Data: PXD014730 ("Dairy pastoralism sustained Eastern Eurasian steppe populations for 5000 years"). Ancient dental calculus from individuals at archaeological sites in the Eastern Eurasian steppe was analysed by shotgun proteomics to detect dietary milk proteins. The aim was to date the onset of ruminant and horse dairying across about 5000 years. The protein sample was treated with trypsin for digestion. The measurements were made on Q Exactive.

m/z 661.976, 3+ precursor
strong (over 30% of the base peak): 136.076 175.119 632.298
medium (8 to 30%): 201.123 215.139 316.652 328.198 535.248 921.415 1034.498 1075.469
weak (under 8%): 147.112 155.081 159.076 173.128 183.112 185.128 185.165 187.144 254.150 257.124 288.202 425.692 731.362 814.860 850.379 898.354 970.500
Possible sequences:
1. GAAGVYDFKDNDVPGSSER 0.90
Matched intensity: 65%
Bond coverage: 7 of 18
Observed mass: 1982.906 Da
Specificity: one end was not made by the enzyme
Order taken from the database: G1-G4, Y6-K9, D10-D12, G15-E18
Assigned peaks: 175.119 [y1 +R] | 535.248 [y5] | 632.298 [y6 +P] | 316.652 [y6++] | 731.362 [y7 +V] | 1075.469 [y10 +DND] | 814.860 [y14++] | 257.124 [b4] | 155.081 [internal PG] | 254.150 [internal VPG] | 136.076 [Y immonium]